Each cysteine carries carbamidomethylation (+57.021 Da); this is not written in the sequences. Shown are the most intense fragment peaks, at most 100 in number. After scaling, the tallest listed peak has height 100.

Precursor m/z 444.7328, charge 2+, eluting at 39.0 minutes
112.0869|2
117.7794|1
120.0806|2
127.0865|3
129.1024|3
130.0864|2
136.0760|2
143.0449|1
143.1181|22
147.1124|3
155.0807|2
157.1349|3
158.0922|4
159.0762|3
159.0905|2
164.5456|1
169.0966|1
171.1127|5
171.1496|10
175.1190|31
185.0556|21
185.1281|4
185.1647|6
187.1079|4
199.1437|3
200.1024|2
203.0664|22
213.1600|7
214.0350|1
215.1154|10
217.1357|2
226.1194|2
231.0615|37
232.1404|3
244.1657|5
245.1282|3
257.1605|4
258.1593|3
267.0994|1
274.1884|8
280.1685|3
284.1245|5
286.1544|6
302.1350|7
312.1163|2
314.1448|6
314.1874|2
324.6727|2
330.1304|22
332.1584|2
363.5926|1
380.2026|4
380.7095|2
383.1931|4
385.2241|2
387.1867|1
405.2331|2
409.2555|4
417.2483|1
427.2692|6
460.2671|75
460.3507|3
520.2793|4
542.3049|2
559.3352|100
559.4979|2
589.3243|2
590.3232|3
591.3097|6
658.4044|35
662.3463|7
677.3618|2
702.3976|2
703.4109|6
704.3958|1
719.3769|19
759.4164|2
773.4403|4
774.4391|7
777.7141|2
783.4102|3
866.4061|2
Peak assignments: 175.1190 y1+ +R | 274.1884 y2+ +V | 460.2671 y3+ +W | 559.3352 y4+ +V | 280.1685 y4++ | 658.4044 y5+ +V | 231.0615 b2+ +DD | 330.1304 b3+ +V | 158.0922 y1-NH3+ | 257.1605 y2-NH3+ | 542.3049 y4-NH3+ | 312.1163 b3-H2O+ | 203.0664 a2+ | 302.1350 a3+ | 171.1496 int. VV-CO | 199.1437 int. VV | 258.1593 int. VW-CO | 286.1544 int. VW | 385.2241 int. VVW | 112.0869 immonium R-NH3 | 159.0905 immonium W
Putative peptide: DDVVWVR
Certainty: firm
Calculated monoisotopic mass: 887.4501 Da
Precursor mass error: +1.0 ppm
Explained intensity: 61%
Backbone bonds with an ion: 5 of 6
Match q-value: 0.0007
Protein match: Aspartate--tRNA ligase, cytoplasmic (Dars1, Q922B2)
Position in protein: 57-63
Organism: Mus musculus
Cleavage: one end was not made by the enzyme
Stretches of unproven order: none

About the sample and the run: The specimen is from Mus musculus. Protein digestion was performed with trypsin. Note that the data were acquired on Orbitrap Exploris 480 with HCD fragmentation.